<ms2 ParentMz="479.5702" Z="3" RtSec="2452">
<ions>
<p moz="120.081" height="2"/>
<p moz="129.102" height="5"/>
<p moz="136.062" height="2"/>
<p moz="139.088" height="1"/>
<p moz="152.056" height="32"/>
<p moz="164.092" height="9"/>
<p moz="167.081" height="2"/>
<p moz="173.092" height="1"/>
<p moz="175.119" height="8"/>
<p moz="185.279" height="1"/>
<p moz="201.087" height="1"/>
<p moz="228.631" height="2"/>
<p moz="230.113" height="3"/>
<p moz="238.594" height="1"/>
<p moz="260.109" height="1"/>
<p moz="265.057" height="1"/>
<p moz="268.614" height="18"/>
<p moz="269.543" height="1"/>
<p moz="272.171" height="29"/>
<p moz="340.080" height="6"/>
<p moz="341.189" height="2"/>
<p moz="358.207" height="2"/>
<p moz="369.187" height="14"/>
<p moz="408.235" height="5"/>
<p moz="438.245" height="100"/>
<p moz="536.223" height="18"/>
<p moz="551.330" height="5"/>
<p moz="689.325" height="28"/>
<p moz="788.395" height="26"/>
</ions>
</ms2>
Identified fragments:
y1: 175.119
y2: 272.171
y4: 536.223
y4²⁺: 268.614
b3: 358.207
b6: 689.325
b7: 788.395
y4-H3PO4: 438.245
y5-H3PO4: 551.330
internal AE-CO: 173.092
internal AE: 201.087
internal TQ: 230.113
internal PS(ph): 265.057
Top candidate: KTQMAEVLPS(ph)PR, probability 99%
Modified residues: phosphorylation on S10 | Theoretical neutral mass: 1435.6895 Da | Share of listed intensity explained: 73% | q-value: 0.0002 | Source protein: DNA topoisomerase 2-alpha (TOP2A, P11388) | Neutral mass: 1435.689 Da | Order taken from the database: K1-Q3, M4-E6, P9-S10

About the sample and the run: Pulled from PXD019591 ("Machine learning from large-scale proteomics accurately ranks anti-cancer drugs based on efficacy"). Material from Homo sapiens was analysed. The proteins were cleaved with trypsin. These spectra were measured on Q Exactive Plus.